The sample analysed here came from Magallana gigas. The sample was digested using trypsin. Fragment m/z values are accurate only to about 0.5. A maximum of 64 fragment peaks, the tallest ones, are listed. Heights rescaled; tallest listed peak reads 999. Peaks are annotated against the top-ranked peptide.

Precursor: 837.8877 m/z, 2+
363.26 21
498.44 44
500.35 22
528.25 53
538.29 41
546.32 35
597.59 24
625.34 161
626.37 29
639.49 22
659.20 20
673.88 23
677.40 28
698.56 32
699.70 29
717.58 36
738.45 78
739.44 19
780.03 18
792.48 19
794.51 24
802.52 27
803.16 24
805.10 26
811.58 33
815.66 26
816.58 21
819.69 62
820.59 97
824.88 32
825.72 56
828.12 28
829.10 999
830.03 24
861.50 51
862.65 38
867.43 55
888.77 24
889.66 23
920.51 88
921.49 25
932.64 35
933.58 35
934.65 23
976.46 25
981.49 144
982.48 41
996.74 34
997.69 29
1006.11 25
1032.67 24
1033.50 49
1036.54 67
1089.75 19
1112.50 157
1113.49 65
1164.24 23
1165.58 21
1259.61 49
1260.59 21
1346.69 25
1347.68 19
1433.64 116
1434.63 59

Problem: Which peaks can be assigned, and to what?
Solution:
| m/z | ion |
|---|---|
| 538.29 | y(4) |
| 625.34 | y(5) |
| 738.45 | y(6) |
| 867.43 | y(7) |
| 981.49 | y(8) |
| 1112.50 | y(9) |
| 1259.61 | y(10) |
| 1346.69 | y(11) |
| 673.88 | y(11) 2+ |
| 1433.64 | y(12) |
| 546.32 | b(5)-NH3 |
| 677.40 | b(6)-NH3 |
| 920.51 | b(8)-NH3 |
| 1033.50 | b(9)-NH3 |
| 829.10 | precursor-H2O 2+ |
| 626.37 | y(5) isotope |
| 739.44 | y(6) isotope |
| 921.49 | b(8)-NH3 isotope |
| 982.48 | y(8) isotope |
| 1113.49 | y(9) isotope |
| 1260.59 | y(10) isotope |
| 1347.68 | y(11) isotope |
| 1434.63 | y(12) isotope |

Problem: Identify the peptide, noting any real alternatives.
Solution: QISSFMNEISDEFK 0.99

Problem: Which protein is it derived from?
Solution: Coatomer subunit gamma (A0A8W8M032), residues 363 to 376 (other genes whose proteins hold it: 2).

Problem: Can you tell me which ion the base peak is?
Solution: At m/z 829.10: precursor-H2O 2+, corresponding to the whole peptide after loss of water.

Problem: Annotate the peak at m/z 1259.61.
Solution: The peak at m/z 1259.61 is assigned to y(10), which represents the last 10 residues (FMNEISDEFK), charge 1+.